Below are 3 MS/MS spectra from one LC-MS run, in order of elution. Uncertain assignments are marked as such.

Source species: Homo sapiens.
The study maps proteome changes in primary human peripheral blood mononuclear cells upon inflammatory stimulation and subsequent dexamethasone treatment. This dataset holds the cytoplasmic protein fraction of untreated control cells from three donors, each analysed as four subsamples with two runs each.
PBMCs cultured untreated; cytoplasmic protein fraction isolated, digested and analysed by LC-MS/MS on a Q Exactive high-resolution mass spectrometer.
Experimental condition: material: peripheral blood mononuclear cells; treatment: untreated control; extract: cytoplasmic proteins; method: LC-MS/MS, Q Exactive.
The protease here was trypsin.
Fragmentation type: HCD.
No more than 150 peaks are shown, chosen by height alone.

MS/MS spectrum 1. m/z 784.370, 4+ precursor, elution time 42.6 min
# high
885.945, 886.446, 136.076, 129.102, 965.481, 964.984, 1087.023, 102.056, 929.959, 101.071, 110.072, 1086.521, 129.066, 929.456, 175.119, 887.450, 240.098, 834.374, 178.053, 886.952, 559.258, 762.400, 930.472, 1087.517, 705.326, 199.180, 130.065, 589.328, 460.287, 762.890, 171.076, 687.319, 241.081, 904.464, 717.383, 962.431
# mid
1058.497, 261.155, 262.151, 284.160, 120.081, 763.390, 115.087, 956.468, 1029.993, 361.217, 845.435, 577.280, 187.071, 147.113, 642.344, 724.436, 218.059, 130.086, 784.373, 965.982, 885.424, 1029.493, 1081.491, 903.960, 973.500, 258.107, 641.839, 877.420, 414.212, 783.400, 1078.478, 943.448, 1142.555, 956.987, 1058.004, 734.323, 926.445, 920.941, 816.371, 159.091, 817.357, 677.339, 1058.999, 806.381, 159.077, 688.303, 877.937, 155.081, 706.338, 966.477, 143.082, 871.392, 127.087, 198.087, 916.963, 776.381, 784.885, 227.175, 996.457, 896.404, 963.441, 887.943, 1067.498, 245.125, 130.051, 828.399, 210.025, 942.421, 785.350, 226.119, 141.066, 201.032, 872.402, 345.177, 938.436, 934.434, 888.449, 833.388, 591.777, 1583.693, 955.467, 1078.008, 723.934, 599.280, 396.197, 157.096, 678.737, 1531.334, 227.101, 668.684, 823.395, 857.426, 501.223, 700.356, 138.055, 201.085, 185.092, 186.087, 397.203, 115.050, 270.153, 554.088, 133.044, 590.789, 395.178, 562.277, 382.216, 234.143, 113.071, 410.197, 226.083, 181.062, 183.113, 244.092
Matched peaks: y(1) +R at 175.119, y(2) +S at 262.151, y(3) +V at 361.217, y(4) +V at 460.287, y(5) +E at 589.328, y(6) +Q at 717.383, y(7) +Q at 845.435, y(8) +Q at 973.500, y(14)++ at 885.945, y(15)++ +S at 929.456, y(16)++ +A at 964.984, y(17)++ +E at 1029.493, y(18)++ +G at 1058.004, y(19)++ +G at 1086.521, b(2) +EQ at 258.107, b(3) +R at 414.212, b(4) +Y at 577.280, b(5) +Q at 705.326, b(6) +E at 834.374, b(7) +Q at 962.431, b(20)+++ at 806.381, y(2)-NH3 at 245.125, y(6)-NH3 at 700.356, y(8)-NH3 at 956.468, y(13)-H2O++ at 828.399, y(14)-NH3++ at 877.420, y(15)-NH3++ at 920.941, y(19)-NH3++ at 1078.008, b(2)-H2O at 240.098, b(2)-NH3 at 241.081, b(3)-H2O at 396.197, b(4)-H2O at 559.258, b(5)-H2O at 687.319, b(5)-NH3 at 688.303, b(6)-H2O at 816.371, b(6)-NH3 at 817.357, b(8)-H2O++ at 501.223, a(1) at 102.056, a(5) at 677.339, a(7) at 934.434, int GG at 115.050, int AS-H2O at 141.066, int SP-CO at 157.096, int AS at 159.077, int SP at 185.092, int QG at 186.087, int GE at 187.071, int EA at 201.085, int GGE-H2O at 226.083, int PQ at 226.119, int GGE at 244.092, int PQR at 382.216, imm. Q at 101.071, imm. Y at 136.076, imm. W at 159.091, y(14)++ 13C at 886.446, y(14)++ 13C2 at 886.952, y(14)++ 13C3 at 887.450, y(15)++ 13C at 929.959, b(7) 13C at 963.441, y(16)++ 13C at 965.481, y(16)++ 13C2 at 965.982, y(16)++ 13C3 at 966.477, y(17)++ 13C at 1029.993, y(18)++ 13C at 1058.497, y(18)++ 13C2 at 1058.999, y(19)++ 13C at 1087.023, y(19)++ 13C2 at 1087.517
Likeliest peptide: EQRYQEQGGEASPQRTWEQQQEVVSR isolated at M+1
Conf.: medium, 80%
Alternative assignments: EQRYQEQ[+0.9840]GGEASPQRTWEQQQEVVSR - very low, 10%
The 1 Da shift has two readings: isotope or deamidation.

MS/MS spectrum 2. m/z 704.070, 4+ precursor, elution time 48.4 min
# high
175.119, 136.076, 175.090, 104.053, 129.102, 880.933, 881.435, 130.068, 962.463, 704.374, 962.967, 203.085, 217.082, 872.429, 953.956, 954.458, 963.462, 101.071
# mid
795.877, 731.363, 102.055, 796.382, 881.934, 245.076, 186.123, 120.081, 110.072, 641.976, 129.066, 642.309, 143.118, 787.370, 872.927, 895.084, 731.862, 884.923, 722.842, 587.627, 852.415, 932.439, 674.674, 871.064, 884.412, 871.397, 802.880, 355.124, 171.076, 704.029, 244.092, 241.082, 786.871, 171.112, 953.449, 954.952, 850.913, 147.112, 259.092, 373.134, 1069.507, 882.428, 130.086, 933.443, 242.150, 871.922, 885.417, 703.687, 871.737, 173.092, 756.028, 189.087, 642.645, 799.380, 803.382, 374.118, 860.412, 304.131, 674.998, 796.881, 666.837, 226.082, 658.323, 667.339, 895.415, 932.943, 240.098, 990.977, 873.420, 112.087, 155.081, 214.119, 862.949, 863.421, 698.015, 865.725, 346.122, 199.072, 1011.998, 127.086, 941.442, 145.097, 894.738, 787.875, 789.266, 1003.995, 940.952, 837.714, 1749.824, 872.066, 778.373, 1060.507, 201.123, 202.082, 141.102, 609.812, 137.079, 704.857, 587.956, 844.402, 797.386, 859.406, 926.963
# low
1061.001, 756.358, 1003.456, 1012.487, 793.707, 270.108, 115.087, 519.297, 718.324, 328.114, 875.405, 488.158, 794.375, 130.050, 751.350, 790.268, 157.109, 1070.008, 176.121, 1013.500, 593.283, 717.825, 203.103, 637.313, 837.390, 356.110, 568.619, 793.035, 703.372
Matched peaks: y(1) +R at 175.119, y(4) +STR at 519.297, y(10)++ at 609.812, y(11)++ +N at 666.837, y(12)++ +E at 731.363, y(13)++ +E at 795.877, y(14)++ +L at 852.415, y(14)+++ at 568.619, y(15)++ +G at 880.933, y(15)+++ at 587.627, y(16)++ +Y at 962.463, y(16)+++ at 641.976, y(17)++ +V at 1011.998, y(17)+++ at 674.998, y(19)+++ +EN at 756.028, y(21)+++ +DE at 837.390, y(22)+++ +T at 871.064, y(23)+++ +A at 894.738, b(2) +MA at 203.085, b(3) +T at 304.131, y(1)-H2O at 157.109, y(11)-NH3++ at 658.323, y(12)-NH3++ at 722.842, y(13)-H2O++ at 786.871, y(13)-NH3++ at 787.370, y(15)-H2O++ at 871.922, y(15)-NH3++ at 872.429, y(16)-H2O++ at 953.449, y(16)-NH3++ at 953.956, y(18)-NH3++ at 1060.507, a(2) at 175.090, int GL-CO at 143.118, int AT-CO at 145.097, int AT-H2O at 155.081, int ST-H2O at 171.076, int GL at 171.112, int AT at 173.092, int NV-CO at 186.123, int ST at 189.087, int TD-H2O at 199.072, int NV at 214.119, int TD at 217.082, int EN-H2O at 226.082, int EE-H2O at 241.082, int EN at 244.092, int DE at 245.076, int EE at 259.092, int TDE-H2O at 328.114, int TDE at 346.122, int EEN-H2O at 355.124, int DEE-H2O at 356.110, int EEN at 373.134, int DEE at 374.118, int DEEN at 488.158, imm. Q at 101.071, imm. E at 102.055, imm. M at 104.053, imm. R-NH3 at 112.087, imm. Y at 136.076, imm. Y 13C at 137.079, y(1) 13C at 176.121, y(16)+++ 13C at 642.309, y(16)+++ 13C2 at 642.645, y(11)++ 13C at 667.339, y(12)++ 13C at 731.862, y(19)+++ 13C at 756.358, y(13)-NH3++ 13C at 787.875, y(13)++ 13C at 796.382, y(13)++ 13C2 at 796.881, y(13)++ 13C3 at 797.386, y(22)+++ 13C at 871.397, y(22)+++ 13C2 at 871.737, y(22)+++ 13C3 at 872.066, y(15)-NH3++ 13C at 872.927, y(15)++ 13C at 881.435, y(15)++ 13C2 at 881.934, y(16)-NH3++ 13C at 954.458, y(16)-NH3++ 13C2 at 954.952, y(16)++ 13C at 962.967, y(16)++ 13C2 at 963.462, y(18)-NH3++ 13C at 1061.001
Likeliest peptide: MATDEENVYGLEENAQSRQESTRR
Conf.: fairly high, 90%
Formula: C112H181N37O46S
Order taken from the database: D4-E5, E6-N7, A15-E20, S21-R23

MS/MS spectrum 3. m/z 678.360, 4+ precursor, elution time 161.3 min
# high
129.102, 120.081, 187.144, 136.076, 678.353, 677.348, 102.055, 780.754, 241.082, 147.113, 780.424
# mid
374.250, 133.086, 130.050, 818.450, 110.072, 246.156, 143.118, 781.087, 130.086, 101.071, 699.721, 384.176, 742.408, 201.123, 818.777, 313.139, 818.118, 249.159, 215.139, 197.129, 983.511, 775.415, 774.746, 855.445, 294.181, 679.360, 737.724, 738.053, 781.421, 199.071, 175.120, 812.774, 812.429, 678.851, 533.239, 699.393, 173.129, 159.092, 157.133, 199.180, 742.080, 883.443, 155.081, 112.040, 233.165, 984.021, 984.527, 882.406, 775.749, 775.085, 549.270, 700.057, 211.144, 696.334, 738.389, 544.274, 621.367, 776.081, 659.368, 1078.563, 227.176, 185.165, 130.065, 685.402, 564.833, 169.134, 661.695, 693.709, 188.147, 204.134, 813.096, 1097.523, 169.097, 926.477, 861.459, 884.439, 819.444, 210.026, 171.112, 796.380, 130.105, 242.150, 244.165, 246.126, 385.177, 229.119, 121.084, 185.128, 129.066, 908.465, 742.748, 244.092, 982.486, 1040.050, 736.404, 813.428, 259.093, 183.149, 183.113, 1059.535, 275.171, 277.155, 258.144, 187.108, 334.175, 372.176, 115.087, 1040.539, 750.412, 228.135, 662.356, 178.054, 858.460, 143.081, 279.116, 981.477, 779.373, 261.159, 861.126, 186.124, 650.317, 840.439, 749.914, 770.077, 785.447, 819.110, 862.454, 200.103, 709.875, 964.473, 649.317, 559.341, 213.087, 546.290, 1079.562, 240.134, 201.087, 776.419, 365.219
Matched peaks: y(1) +K at 147.113, y(3) +AR at 374.250, y(9)++ at 564.833, y(11)++ +QL at 685.402, y(13)++ +AE at 785.447, y(16)+++ +RQE at 661.695, y(17)+++ +L at 699.393, y(18)+++ +Q at 742.080, y(19)+++ +D at 780.424, y(20)+++ +L at 818.118, y(21)+++ +E at 861.126, b(1) +[+42.0106]-S at 130.050, b(2) +E at 259.093, b(3) +L at 372.176, b(21)+++ at 855.445, y(1)-H2O at 129.102, y(1)-NH3 at 130.086, b(2)-H2O at 241.082, a(1) at 102.055, imm. Q at 101.071, y(17)+++ 13C at 699.721, y(17)+++ 13C2 at 700.057, y(18)+++ 13C at 742.408, y(18)+++ 13C2 at 742.748, y(19)+++ 13C at 780.754, y(19)+++ 13C2 at 781.087, y(19)+++ 13C3 at 781.421, y(20)+++ 13C at 818.450, y(20)+++ 13C2 at 818.777, y(20)+++ 13C3 at 819.110, y(21)+++ 13C at 861.459
Likeliest peptide: [+42.0106]-SELDQLRQEAEQLKNQIRDARK
Conf.: high, 99%
Formula: C112H192N38O40
Order taken from the database: R7-E9, A10-E11, Q12-L13, K14-D19, A20-R21